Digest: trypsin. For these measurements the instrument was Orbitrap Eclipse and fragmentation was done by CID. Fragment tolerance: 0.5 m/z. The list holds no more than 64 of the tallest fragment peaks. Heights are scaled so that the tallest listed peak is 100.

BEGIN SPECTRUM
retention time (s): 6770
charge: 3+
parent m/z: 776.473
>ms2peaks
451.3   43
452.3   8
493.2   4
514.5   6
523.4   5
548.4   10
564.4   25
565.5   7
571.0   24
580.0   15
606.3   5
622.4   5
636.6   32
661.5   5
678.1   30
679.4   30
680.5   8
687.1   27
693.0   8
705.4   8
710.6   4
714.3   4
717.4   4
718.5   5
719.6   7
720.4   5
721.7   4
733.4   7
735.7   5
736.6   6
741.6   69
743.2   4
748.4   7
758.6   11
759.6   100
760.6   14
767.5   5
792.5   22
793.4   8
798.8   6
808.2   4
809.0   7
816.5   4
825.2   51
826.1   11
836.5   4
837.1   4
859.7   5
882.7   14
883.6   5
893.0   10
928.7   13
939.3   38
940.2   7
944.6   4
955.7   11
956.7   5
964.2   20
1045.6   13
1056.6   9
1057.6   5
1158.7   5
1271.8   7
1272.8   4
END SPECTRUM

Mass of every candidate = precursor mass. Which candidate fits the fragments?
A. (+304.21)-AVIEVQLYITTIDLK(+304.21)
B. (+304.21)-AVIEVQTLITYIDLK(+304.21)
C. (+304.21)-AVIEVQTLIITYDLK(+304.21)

(+304.21)-AVIEVQTLITYIDLK(+304.21) (B). Count the b and y ions that match: 8 for A, 12 for B and 10 for C.

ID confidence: secure, 99%
Fragment matches:
ion	m/z
b11-H2O++	759.6
b12++	825.2
y1+	451.3
b14++	939.3
b9++	636.6
y3+	679.4
b10-H2O++	678.1
b10++	687.1
y2+	564.4
b8-H2O++	571.0
y4+	792.5
b8++	580.0
b13++	882.7
b7+	1045.6
y5+	955.7
y6+	1056.6
y3+ M+1	680.5
y4+ M+1	793.4
y1+ M+1	452.3
b9+	1271.8
y2+ M+1	565.5
b8+	1158.7
b7++	523.4
y6+ M+1	1057.6
y5+ M+1	956.7
y3-H2O+	661.5
b5+	816.5
b9+ M+1	1272.8
b6+	944.6